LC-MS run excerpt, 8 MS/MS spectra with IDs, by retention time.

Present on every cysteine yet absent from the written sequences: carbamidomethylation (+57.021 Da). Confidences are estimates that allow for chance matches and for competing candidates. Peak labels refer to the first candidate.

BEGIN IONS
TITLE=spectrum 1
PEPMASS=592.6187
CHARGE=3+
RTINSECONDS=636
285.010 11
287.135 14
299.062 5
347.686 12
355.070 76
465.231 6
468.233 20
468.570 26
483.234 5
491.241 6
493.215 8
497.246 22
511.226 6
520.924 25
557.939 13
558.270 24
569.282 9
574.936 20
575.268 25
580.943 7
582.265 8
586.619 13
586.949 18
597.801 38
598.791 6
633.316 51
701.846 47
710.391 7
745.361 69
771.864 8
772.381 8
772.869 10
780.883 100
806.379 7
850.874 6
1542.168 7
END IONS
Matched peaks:
y5(2+) 347.686
y9(2+) 569.282
y10(2+) 597.801
y11(2+) 633.316
y12(2+) 701.846
y13(2+) 745.361
y13(3+) 497.246
y14(2+) 780.883
y14(3+) 520.924
b3 287.135
b5 511.226
b6 582.265
y6-NH3 806.379
b5-H2O 493.215
a5 483.234
prec-H2O(3+) 586.619
prec-NH3(3+) 586.949
Shortlist: {"SQASHAGSQVESERFR": "very likely, 90%"}
Monoisotopic mass: 1774.8347 Da
Mass error: -0.2 ppm
Bond coverage: 7 of 15
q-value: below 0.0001
Protein match: histidine kinase (MXAN_0612, Q1DEP3)
Location: 35-50
Order taken from the database: S1-Q2, S8-E11, S12-R16

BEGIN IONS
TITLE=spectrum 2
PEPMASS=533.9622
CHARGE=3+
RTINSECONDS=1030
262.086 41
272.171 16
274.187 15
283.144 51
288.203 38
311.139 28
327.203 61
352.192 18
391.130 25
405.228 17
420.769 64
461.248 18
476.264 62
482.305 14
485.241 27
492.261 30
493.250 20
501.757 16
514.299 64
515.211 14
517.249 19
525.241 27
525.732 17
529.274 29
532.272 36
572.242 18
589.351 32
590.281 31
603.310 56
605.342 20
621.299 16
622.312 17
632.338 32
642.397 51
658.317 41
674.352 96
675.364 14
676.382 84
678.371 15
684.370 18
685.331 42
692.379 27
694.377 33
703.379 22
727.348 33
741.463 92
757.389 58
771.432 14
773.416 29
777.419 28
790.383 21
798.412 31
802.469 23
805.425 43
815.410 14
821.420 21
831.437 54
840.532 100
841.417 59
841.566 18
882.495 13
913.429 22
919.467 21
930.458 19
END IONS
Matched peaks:
y7 802.469
b5 515.211
b6 572.242
b7 685.331
b8 798.412
b12(2+) 621.299
Shortlist: {"ERGGDGILKEGEIVK": "very likely, 90%"}
Monoisotopic mass: 1598.8628 Da
Mass error: +1.2 ppm
Bond coverage: 5 of 14
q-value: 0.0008
Protein match: Small ribosomal subunit protein bS1 (rpsA, Q1D5U8)
Location: 28-42
Order taken from the database: E1-D5, K9-E12, I13-K15
Further peaks fit a co-eluting peptide: M[+15.9949]NESIAMVR, 2+, precursor 533.75. Ions: b2 262.086, y2 274.187, b3 391.130, y3 405.228, y4 476.264, y5 589.351, y6 676.382, y7 805.425, y8 919.467

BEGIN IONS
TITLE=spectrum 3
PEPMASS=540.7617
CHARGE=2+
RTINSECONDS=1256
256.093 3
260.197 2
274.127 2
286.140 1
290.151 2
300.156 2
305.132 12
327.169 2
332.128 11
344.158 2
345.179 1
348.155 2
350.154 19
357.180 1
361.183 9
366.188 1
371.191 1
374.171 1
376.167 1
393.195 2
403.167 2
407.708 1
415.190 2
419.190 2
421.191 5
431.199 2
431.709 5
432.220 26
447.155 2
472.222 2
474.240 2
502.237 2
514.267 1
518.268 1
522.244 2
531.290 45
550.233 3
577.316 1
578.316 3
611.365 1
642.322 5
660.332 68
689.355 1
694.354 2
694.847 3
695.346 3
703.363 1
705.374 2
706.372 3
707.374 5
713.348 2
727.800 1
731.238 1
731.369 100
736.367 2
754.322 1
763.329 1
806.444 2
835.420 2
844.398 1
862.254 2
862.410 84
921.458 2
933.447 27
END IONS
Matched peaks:
y3 361.183
y4 432.220
y5 531.290
y6 660.332
y7 731.369
y7(2+) 366.188
y8 862.410
y8(2+) 431.709
y9 933.447
b3 350.154
b4 421.191
b5 550.233
y3-NH3 344.158
y4-NH3 415.190
y5-NH3 514.267
y6-H2O 642.322
y7-H2O(2+) 357.180
y8-H2O 844.398
a4 393.195
VAD internal 286.140
AEV internal 300.156
MAE internal 332.128
AEVA internal 371.191
AMAE internal 403.167
MAEV internal 431.199
Shortlist: {"FAMAEVADAR": "near certain, 99%"}
Monoisotopic mass: 1079.5070 Da
Mass error: +1.7 ppm
Bond coverage: 7 of 9
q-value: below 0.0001
Protein match: 28 kDa outer membrane protein (MXAN_7203, Q1CWA7)
Location: 215-224
Order taken from the database: D8-R10

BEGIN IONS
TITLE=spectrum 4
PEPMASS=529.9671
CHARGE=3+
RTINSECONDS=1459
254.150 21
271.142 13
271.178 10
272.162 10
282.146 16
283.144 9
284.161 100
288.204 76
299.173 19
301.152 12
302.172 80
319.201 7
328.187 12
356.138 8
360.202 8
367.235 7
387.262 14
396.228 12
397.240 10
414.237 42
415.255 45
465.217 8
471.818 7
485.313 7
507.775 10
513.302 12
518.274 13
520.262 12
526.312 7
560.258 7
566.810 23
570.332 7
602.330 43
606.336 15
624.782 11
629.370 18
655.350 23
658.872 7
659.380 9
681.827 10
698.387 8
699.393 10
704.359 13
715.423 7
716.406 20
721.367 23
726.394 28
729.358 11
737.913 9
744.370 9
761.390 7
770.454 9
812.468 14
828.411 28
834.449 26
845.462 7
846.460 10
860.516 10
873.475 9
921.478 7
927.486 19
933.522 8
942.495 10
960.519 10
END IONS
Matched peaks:
y5 606.336
y6 721.367
y7 834.449
y8 933.522
y11(2+) 566.810
y12(2+) 602.330
y13(2+) 658.872
y15(2+) 737.913
b3 272.162
b6 513.302
y7-CH4SO 770.454
y12-CH4SO(2+) 570.332
b3-H2O 254.150
b4-H2O 367.235
b15-H2O(2+) 698.387
y13(2+)+i 659.380
Shortlist: {"LGTIAGAAVLDGVM[+15.9949]KR": "near certain, 99%"}
Monoisotopic mass: 1586.8814 Da
Mass error: -1.2 ppm
Bond coverage: 9 of 15
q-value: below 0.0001
Protein match: Translation initiation factor IF-2 (infB, Q1DAM6)
Location: 991-1006
Order taken from the database: G2-T3, G12-R16
Further peaks fit a co-eluting peptide: RINAAEAFSVGLANR, 3+, precursor 530.29. Ions: y3 360.202, b5 526.312, y6 629.370, b6 655.350, y7 716.406, b7 726.394

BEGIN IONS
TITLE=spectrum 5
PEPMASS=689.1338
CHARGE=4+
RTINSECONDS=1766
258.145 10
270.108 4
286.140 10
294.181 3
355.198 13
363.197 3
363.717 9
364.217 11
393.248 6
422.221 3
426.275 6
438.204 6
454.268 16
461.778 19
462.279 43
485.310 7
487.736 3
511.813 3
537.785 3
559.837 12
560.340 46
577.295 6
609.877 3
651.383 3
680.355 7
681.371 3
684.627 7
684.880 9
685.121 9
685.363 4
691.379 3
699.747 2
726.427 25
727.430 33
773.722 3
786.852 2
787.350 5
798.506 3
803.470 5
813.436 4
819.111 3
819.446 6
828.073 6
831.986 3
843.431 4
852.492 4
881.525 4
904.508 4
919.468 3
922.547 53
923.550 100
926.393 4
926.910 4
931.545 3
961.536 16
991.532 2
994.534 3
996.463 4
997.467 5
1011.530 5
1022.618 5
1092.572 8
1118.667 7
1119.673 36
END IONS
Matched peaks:
y4 485.310
y7 798.506
y16(2+) 803.470
y17(2+) 831.986
y18(2+) 881.525
y21(3+) 699.747
y24(3+) 819.111
y19-NH3(2+) 922.547
b8-H2O(2+) 438.204
b9-H2O(2+) 487.736
prec-H2O(4+) 684.627
prec-NH3(4+) 684.880
y24(3+)+i 819.446
Shortlist: {"QAVENDVHVVGASSLAAGHLTLVPQLK": "very likely, 90%"}
Monoisotopic mass: 2752.4872 Da
Mass error: +6.9 ppm
Bond coverage: 7 of 26
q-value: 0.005
Protein match: methylmalonyl-CoA mutase (mutB, Q1DA39)
Location: 643-669
Order taken from the database: Q1-V3, E4-D6, V7-V9, A12-L20, T21-V23, P24-K27

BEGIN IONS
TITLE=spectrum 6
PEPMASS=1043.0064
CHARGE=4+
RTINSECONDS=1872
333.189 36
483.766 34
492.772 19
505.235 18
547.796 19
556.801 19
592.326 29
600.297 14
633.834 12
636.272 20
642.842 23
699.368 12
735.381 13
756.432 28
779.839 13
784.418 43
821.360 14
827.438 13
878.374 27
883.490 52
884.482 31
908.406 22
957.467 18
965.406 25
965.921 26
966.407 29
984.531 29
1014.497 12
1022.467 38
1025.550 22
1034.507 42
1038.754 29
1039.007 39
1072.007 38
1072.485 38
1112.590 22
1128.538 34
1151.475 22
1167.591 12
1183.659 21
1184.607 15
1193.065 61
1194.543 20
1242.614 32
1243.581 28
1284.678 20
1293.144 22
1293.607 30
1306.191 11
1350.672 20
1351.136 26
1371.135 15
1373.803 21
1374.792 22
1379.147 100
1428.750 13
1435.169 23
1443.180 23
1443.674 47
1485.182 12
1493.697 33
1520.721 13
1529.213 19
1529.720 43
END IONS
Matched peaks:
y3 333.189
y5 505.235
y6 636.272
y8 821.360
y9 878.374
y10 965.406
y12 1151.475
y15(2+) 779.839
y17(2+) 908.406
y18(2+) 965.921
y19(2+) 1022.467
y20(2+) 1072.007
y21(2+) 1128.538
y22(2+) 1193.065
y23(2+) 1242.614
y24(2+) 1293.144
y26(2+) 1379.147
y27(2+) 1443.180
y28(2+) 1493.697
y29(2+) 1529.213
b8 784.418
b9 883.490
b10 984.531
b10(2+) 492.772
b11 1112.590
b11(2+) 556.801
b12(2+) 592.326
b13 1284.678
b13(2+) 642.842
b15(2+) 735.381
b19(2+) 957.467
b25(2+) 1306.191
y28-NH3(2+) 1485.182
y29-NH3(2+) 1520.721
b10-H2O(2+) 483.766
b11-H2O(2+) 547.796
b13-H2O(2+) 633.834
prec-NH3(4+) 1038.754
y10+i 966.407
prec-NH3(4+)+i 1039.007
y27(2+)+i 1443.674
y29(2+)+i 1529.720
Shortlist: {"AIVKDGAEVTQATQGDTVELVLDRTPFYGESGGQMGDTGR": "near certain, 99%"}
Monoisotopic mass: 4168.0019 Da
Mass error: -1.3 ppm
Bond coverage: 24 of 39
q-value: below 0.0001
Protein match: Alanine--tRNA ligase (alaS, Q1D084)
Location: 489-528
Order taken from the database: A1-E8, R24-T25, P26-Y28, G29-E30, G33-Q34, G36-D37, T38-R40

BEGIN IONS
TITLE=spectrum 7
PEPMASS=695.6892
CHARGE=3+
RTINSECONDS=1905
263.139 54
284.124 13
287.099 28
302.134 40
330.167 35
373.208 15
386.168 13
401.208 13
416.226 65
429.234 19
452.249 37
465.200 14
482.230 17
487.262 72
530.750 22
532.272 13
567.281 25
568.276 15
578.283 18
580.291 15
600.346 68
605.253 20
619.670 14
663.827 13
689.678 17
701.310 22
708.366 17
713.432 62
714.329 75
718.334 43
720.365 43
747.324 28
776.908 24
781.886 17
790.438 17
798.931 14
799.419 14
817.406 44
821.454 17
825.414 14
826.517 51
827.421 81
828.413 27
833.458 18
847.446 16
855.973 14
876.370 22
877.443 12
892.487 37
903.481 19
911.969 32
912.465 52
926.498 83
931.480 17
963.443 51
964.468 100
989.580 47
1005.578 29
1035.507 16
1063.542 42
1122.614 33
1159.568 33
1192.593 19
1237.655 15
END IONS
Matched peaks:
y4 452.249
y5 567.281
y7 827.421
y8 926.498
y10 1122.614
y11 1237.655
y15(2+) 847.446
y16(2+) 911.969
b2 263.139
b8 963.443
b8(2+) 482.230
b9(2+) 530.750
b10 1159.568
b10(2+) 580.291
b14(2+) 817.406
prec-H2O(3+) 689.678
y16(2+)+i 912.465
Shortlist: {"YVEDVNKDPVVLFDGFTK": "near certain, 99%"}
Monoisotopic mass: 2084.0466 Da
Mass error: -0.4 ppm
Bond coverage: 9 of 17
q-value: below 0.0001
Protein match: Aminotransferase, class I (MXAN_1560, Q1DC11)
Location: 235-252
Order taken from the database: Y1-V2, D4-K7, L12-F13, G15-K18
Further peaks fit a co-eluting peptide: NGDVIAIATFDVR, 2+, precursor 695.86. Ions: b3 287.099, b4 386.168, y6 708.366, y7 821.454, y8 892.487, y9 1005.578

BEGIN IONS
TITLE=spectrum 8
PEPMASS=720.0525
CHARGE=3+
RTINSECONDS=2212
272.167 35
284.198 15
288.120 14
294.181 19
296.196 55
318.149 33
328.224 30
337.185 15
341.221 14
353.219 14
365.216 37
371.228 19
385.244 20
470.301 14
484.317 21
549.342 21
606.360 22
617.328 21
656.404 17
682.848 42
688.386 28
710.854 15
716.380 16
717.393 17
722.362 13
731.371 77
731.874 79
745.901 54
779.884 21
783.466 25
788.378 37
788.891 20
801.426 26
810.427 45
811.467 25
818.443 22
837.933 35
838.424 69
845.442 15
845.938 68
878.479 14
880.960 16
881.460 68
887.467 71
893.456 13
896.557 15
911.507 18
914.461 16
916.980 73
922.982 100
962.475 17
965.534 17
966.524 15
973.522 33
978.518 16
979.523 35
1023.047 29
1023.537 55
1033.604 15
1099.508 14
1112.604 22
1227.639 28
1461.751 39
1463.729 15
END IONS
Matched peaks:
y2 294.181
y3 365.216
y5 549.342
y9 965.534
y10 1112.604
y11 1227.639
y12(2+) 682.848
y13 1461.751
y13(2+) 731.371
y14(2+) 788.378
y15(2+) 837.933
y16(2+) 887.467
y17(2+) 922.982
y18(2+) 979.523
y19(2+) 1023.047
b4 385.244
b5 484.317
y13-H2O(2+) 722.362
y14-NH3(2+) 779.884
y17-NH3(2+) 914.461
b3-H2O 296.196
IAV internal 284.198
SIAV internal 371.228
y13(2+)+i 731.874
Shortlist: {"LSIAVVNPHDFSTLDAIAFK": "very likely, 90%"}
Monoisotopic mass: 2157.1470 Da
Mass error: -5.2 ppm
Bond coverage: 14 of 19
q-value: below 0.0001
Protein match: General secretory system II protein E, N-terminal domain protein (MXAN_4436, Q1D416)
Location: 94-113
Order taken from the database: S12-D15, A16-I17, F19-K20

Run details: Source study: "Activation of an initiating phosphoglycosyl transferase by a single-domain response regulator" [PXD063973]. The sample was sourced from Myxococcus xanthus DK 1622. The study asks how the phosphorylated single-domain response regulator EpsW activates exopolysaccharide biosynthesis in Myxococcus xanthus. It compares whole-cell proteomes of an epsW deletion mutant and wild type, and uses MiniTurbo proximity labelling (mTurbo-EpsW versus an sfGFP-mTurbo control) in wild type, difE and difD difG mutant backgrounds to find EpsW interaction partners. Sample details: strain: DK1622 background; material: cells. Digested with trypsin. Recorded with HCD fragmentation (instrument: Orbitrap Exploris 480).